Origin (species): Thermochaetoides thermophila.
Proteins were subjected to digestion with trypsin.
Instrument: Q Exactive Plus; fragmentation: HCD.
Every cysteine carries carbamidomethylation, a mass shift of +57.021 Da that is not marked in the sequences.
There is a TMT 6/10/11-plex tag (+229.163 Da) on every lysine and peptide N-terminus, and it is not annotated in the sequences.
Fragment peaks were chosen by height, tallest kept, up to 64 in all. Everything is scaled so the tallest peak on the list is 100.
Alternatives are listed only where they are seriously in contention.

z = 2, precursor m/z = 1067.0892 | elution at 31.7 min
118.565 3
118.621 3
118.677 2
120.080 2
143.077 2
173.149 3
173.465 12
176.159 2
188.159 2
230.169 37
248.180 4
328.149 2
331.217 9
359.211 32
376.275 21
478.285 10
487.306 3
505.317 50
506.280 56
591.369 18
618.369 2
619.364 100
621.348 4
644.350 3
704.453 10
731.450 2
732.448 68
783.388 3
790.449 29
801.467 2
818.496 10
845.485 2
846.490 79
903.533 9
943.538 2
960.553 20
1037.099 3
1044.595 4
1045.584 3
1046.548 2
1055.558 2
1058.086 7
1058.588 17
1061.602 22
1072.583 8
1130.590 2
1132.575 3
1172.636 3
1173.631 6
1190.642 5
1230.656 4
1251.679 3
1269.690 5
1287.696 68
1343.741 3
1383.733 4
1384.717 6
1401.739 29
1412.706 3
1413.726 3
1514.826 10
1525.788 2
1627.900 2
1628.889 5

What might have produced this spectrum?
{"EFLINPETGLGLDEK": "99%"}

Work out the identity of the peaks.
376.275 -> y1, 505.317 -> y2, 790.449 -> y5, 903.533 -> y6, 960.553 -> y7, 1061.602 -> y8, 1190.642 -> y9, 1287.696 -> y10, 644.350 -> y10 2+, 1401.739 -> y11, 1514.826 -> y12, 1627.900 -> y13, 359.211 -> b1, 506.280 -> b2, 619.364 -> b3, 732.448 -> b4, 846.490 -> b5, 943.538 -> b6, 1072.583 -> b7, 1173.631 -> b8, 1230.656 -> b9, 1343.741 -> b10, 487.306 -> y2-H2O, 1172.636 -> y9-H2O, 1269.690 -> y10-H2O, 1384.717 -> y11-NH3, 1055.558 -> b7-NH3, 1383.733 -> b11-NH3, 331.217 -> a1, 478.285 -> a2, 591.369 -> a3, 704.453 -> a4, 818.496 -> a5, 1044.595 -> a7, 1058.086 -> precursor-H2O 2+, 1058.588 -> precursor-NH3 2+, 328.149 -> internal-PET, 120.080 -> immonium F, 230.169 -> intact tag